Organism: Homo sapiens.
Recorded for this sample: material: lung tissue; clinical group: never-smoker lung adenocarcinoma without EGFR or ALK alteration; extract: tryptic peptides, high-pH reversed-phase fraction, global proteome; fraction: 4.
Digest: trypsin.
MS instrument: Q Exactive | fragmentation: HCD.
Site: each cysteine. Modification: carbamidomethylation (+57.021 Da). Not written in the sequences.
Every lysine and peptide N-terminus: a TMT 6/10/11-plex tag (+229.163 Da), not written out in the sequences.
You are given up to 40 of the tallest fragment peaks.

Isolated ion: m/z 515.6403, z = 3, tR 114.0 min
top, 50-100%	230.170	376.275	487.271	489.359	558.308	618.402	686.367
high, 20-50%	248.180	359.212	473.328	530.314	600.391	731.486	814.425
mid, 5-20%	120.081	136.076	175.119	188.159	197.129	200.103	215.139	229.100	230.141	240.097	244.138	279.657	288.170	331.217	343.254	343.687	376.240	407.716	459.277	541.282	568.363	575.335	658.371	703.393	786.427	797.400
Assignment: EQAQQIELK [confident]
Theoretical neutral mass: 1543.8976 Da | Mass error: +1.0 ppm | Intensity explained: 75% | Source protein: Presequence protease, mitochondrial (PITRM1, Q5JRX3) | Position in protein: 634-642 | Observed mass: 1543.899 Da
Annotation: 376.275 [y1]; 487.271 [b2]; 618.402 [y3]; 558.308 [b3]; 489.359 [y2]; 230.170 [tag ion]; 686.367 [b4]; 814.425 [b5]; 359.212 [b1]; 600.391 [y3-H2O]; 731.486 [y4]; 530.314 [a3]; 658.371 [a4]; 786.427 [a5]; 459.277 [a2]; 541.282 [b3-NH3]; 200.103 [int QA]; 331.217 [a1]; 797.400 [b5-NH3]